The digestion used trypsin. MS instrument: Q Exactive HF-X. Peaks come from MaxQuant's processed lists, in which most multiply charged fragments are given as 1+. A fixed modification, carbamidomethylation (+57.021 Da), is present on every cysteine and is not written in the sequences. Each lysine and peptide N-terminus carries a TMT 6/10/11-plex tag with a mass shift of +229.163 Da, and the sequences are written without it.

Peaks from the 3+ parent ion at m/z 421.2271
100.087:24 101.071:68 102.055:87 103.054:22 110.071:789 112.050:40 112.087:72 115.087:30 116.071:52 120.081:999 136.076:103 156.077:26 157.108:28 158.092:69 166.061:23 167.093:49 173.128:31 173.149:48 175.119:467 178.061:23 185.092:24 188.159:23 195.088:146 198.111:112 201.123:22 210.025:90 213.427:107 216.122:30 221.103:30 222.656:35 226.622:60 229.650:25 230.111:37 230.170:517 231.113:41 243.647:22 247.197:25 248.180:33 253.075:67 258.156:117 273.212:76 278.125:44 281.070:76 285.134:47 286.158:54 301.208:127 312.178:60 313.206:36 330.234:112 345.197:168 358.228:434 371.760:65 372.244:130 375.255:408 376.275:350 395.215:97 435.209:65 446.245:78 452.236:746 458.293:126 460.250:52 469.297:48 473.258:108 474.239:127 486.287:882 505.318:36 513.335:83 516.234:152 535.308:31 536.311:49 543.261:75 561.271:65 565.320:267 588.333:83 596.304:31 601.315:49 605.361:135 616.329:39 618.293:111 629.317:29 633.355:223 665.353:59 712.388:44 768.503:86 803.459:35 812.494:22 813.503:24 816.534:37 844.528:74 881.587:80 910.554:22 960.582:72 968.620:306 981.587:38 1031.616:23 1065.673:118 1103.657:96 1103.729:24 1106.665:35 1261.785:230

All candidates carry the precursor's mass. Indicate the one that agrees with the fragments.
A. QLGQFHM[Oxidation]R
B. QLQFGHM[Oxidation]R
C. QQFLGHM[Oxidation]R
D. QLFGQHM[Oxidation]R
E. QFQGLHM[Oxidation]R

C
Series b and y, matched ions: 4 for A, 5 for B, 8 for C, 4 for D and 6 for E.

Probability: 95%
Assigned peaks: 101.071 is Imm-Q | 110.071 is Imm-H | 112.087 is Imm-R-NH3 | 120.081 is Imm-F | 157.108 is y(1)-H2O+ | 158.092 is y(1)-NH3+ | 175.119 is y(1)+ | 198.111 is y(3)-CH4SO++ | 230.111 is y(3)++ | 230.170 is cleaved tag | 258.156 is y(2)-CH4SO+ | 330.234 is a(1)+ | 358.228 is b(1)+ | 395.215 is y(3)-CH4SO+ | 452.236 is y(4)-CH4SO+ | 458.293 is a(2)+ | 486.287 is b(2)+ | 516.234 is y(4)+ | 565.320 is y(5)-CH4SO+ | 605.361 is a(3)+ | 616.329 is b(3)-NH3+ | 629.317 is y(5)+ | 633.355 is b(3)+ | 712.388 is y(6)-CH4SO+ | 803.459 is b(5)+